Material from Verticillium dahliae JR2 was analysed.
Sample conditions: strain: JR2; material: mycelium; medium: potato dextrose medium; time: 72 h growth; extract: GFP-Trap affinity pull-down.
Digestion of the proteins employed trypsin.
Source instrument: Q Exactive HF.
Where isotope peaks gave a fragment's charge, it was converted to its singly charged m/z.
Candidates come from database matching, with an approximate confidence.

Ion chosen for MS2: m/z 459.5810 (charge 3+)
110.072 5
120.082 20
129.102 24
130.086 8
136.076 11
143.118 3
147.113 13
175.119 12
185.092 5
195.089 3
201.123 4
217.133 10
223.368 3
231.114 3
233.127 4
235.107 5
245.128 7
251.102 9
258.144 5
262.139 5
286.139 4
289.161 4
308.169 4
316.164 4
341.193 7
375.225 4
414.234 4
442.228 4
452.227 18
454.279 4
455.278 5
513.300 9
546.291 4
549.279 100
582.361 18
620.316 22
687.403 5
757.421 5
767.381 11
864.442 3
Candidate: VKN[Deamidated]GIPFAPYNR
Probability correct: 0.95
Formula: C64H97N17O17
Calculated monoisotopic mass: 1375.7248 Da
Precursor error: -2.7 ppm
Matched intensity: 62%
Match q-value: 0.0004
Taxon: Verticillium dahliae
Observed mass: 1375.721 Da
Annotation:
ion	m/z
y4	549.28
y5	620.32
imm. F	120.08
y3	452.23
y1	175.12
y6	767.38
imm. Y	136.08
int PF-CO	217.13
b5	513.30
int PF	245.13
b7	757.42
int KN[Deamidated]GI	414.23
int N[Deamidated]GI	286.14
y2	289.16
int PFA	316.16
y7	864.44